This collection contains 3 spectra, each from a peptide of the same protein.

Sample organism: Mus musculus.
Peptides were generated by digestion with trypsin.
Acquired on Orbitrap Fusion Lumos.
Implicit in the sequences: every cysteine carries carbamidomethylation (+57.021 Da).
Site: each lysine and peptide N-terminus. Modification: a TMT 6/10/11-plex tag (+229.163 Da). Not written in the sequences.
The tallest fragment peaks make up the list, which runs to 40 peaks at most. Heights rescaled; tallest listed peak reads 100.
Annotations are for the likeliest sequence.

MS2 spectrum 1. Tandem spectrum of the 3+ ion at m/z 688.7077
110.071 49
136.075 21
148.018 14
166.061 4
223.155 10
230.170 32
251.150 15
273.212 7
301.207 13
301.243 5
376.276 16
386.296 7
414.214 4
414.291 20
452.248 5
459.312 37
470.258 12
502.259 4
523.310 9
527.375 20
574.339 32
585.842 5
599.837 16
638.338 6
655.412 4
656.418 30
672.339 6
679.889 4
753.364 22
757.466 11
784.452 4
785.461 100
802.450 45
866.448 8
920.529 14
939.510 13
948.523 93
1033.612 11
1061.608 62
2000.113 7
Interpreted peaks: 376.276 (y1), 523.310 (y2), 638.338 (y3), 753.364 (y4), 866.448 (y5), 502.259 (y6++), 301.207 (b1), 414.291 (b2), 527.375 (b3), 656.418 (b4), 785.461 (b5), 948.523 (b6), 1061.608 (b7), 599.837 (b8++), 459.312 (y2-CH4SO), 574.339 (y3-CH4SO), 802.450 (y5-CH4SO), 939.510 (y6-CH4SO), 470.258 (y6-CH4SO++), 273.212 (a1), 386.296 (a2), 757.466 (a5), 920.529 (a6), 1033.612 (a7), 223.155 (internal LH-CO), 251.150 (internal LH), 414.214 (internal YLH), 110.071 (immonium H), 136.075 (immonium Y), 230.170 (tag ion)
Possible peptides:
1) AIIEEYLHLN[Deamidated]DM[Oxidation]K (secure)

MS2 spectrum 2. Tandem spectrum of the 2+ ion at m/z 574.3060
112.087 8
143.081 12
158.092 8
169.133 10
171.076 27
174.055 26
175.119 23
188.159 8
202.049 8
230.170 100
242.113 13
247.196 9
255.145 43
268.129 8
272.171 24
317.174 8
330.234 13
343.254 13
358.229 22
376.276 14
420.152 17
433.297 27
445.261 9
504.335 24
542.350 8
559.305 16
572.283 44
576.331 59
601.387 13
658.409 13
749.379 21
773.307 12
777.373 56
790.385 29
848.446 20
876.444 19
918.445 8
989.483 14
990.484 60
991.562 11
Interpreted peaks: 175.119 (y1), 272.171 (y2), 790.385 (y6), 358.229 (b1), 445.261 (b2), 559.305 (b3), 777.373 (b4), 876.444 (b5), 158.092 (y1-NH3), 255.145 (y2-NH3), 572.283 (y4-NH3), 330.234 (a1), 749.379 (a4), 848.446 (a5), 420.152 (internal SNW[Dioxidation]), 112.087 (immonium R-NH3), 230.170 (tag ion)
Possible peptides:
1) QSNW[Dioxidation]VPR (probable)

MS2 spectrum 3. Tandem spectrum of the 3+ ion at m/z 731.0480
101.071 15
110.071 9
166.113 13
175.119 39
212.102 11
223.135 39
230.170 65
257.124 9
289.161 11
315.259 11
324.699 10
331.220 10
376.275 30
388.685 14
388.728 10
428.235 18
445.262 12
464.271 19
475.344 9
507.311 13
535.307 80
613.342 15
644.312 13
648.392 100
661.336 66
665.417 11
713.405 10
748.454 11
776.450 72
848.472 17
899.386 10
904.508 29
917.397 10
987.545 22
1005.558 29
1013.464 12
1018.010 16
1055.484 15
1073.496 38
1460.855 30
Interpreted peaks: 175.119 (y1), 331.220 (y2), 166.113 (y2++), 445.262 (y3), 223.135 (y3++), 661.336 (y5), 388.685 (y6++), 1073.496 (y9), 644.312 (y11++), 464.271 (b2), 535.307 (b3), 648.392 (b4), 776.450 (b5), 904.508 (b6), 1005.558 (b7), 428.235 (y3-NH3), 1055.484 (y9-H2O), 987.545 (b7-H2O), 507.311 (a3), 748.454 (a5), 257.124 (internal QQ), 101.071 (immonium Q), 230.170 (tag ion)
Possible peptides:
1) FSALQQTLPAEN[Deamidated]TDNRR (secure)

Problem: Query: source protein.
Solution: Eukaryotic translation initiation factor 4 gamma 1 (Eif4g1, Q6NZJ6).